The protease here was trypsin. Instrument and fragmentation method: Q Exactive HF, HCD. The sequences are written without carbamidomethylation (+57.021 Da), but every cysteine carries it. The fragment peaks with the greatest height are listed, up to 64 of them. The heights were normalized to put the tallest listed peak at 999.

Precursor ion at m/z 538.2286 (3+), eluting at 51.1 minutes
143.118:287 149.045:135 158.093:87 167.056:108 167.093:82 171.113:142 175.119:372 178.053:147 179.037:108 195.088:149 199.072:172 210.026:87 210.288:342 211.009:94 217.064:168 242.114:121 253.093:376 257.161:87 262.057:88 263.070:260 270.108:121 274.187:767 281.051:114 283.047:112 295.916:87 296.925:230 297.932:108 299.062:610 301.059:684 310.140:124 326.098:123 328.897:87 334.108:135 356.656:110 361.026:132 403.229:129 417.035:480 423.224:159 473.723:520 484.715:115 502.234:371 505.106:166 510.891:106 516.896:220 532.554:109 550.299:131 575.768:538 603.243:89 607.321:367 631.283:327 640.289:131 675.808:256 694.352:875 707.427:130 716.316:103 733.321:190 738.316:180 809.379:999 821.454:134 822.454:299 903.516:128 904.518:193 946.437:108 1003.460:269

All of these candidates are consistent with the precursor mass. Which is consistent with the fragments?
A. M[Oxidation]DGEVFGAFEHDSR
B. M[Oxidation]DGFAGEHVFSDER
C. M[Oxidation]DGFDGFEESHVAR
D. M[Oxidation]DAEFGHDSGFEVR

D, that is, M[Oxidation]DAEFGHDSGFEVR. Matched b and y ion counts: 4 for A, 4 for B, 4 for C and 17 for D.

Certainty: 99%
Fragment matches: y1-NH3 (158.093) | int. GH-CO (167.093) | y1 (175.119) | int. GH (195.088) | b2-CH4SO (199.072) | int. HD (253.093) | y2-NH3 (257.161) | b2 (263.070) | b3-CH4SO (270.108) | y2 (274.187) | b3 (334.108) | y3 (403.229) | y8++ (473.723) | y9++ (502.234) | precursor-CH4SO+++ (516.896) | precursor-NH3+++ (532.554) | y4 (550.299) | y10++ (575.768) | b6-CH4SO (603.243) | y5 (607.321) | y11-H2O++ (631.283) | y11++ (640.289) | y12++ (675.808) | y6 (694.352) | y13++ (733.321) | y7 (809.379) | y8 (946.437) | y9 (1003.460)